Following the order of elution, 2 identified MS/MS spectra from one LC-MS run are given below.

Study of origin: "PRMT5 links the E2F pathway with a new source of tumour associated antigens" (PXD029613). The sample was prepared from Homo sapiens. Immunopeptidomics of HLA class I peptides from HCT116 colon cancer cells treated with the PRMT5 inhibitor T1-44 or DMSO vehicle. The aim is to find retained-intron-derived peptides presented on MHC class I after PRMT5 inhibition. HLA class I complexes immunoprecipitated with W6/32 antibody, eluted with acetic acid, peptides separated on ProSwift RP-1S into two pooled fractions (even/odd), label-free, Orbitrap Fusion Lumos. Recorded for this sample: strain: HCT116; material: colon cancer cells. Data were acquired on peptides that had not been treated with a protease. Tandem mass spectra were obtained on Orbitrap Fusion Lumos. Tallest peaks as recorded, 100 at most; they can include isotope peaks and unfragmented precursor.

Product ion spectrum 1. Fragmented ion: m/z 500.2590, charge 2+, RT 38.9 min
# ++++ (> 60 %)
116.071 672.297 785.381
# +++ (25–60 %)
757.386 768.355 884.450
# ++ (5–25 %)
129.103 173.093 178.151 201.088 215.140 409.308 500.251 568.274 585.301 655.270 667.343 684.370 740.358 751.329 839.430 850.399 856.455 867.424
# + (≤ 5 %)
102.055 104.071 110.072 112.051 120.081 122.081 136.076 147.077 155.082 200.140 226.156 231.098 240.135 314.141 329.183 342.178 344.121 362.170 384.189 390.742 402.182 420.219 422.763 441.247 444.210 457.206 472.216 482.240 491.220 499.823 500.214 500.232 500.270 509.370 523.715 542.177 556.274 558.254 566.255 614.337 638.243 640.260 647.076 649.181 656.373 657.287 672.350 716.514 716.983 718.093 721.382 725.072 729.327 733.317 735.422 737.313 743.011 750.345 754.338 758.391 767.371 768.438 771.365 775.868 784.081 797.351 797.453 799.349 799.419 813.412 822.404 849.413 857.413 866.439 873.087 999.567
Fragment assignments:
672.297 → b6
116.071 → y1
785.381 → b7
757.386 → a7
884.450 → b8
768.355 → b7-NH3
867.424 → b8-NH3
655.270 → b6-NH3
856.455 → a8
215.140 → y2
201.088 → b2
173.093 → a2
457.206 → int. DNNL
558.254 → b5
767.371 → b7-H2O
344.121 → int. DNN
866.439 → b8-H2O
444.210 → b4
342.178 → int. NNL
102.055 → Imm-E
441.247 → int. NNLV
472.216 → int. KDNN
329.183 → b3
384.189 → b7-H2O++
758.391 → a7 iso1
Candidate: AEKDNNLVP
Reliability: 0.99
Modifications: none
Formula: C42H70N12O16
Precursor mass error: +0.2 ppm
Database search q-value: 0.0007
Protein: Anaphase-promoting complex subunit 15 (ANAPC15, P60006)
Protein positions: 45-53
Neutral mass: 998.503 Da

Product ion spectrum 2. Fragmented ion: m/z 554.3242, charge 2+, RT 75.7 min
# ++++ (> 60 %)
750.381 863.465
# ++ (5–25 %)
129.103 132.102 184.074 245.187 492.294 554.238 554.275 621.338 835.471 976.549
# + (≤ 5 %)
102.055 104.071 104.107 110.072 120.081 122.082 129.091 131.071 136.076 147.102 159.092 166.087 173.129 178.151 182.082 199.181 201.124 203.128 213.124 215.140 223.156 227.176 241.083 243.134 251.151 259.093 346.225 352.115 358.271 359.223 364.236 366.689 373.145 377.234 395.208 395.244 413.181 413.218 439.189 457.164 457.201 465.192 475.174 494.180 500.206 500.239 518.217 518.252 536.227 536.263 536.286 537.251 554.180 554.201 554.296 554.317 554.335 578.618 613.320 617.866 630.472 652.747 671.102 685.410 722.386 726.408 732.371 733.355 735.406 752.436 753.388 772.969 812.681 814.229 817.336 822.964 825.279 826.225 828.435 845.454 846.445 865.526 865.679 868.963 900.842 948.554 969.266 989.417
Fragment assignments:
863.465 → b8
750.381 → b7
976.549 → b9
835.471 → a8
245.187 → y2
132.102 → y1
364.236 → int. LHL
722.386 → a7
251.151 → int. LH
845.454 → b8-H2O
948.554 → a9
732.371 → b7-H2O
110.072 → Imm-H
613.320 → b6
227.176 → y2-H2O
500.239 → b5
173.129 → int. TV-CO
223.156 → int. LH-CO
366.689 → b7-H2O++
201.124 → int. TV
358.271 → y3
Candidate: SPDTVLHLIL
Reliability: 0.90
Modifications: none
Formula: C51H86N12O15
Precursor mass error: +0.3 ppm
Neutral mass: 1106.634 Da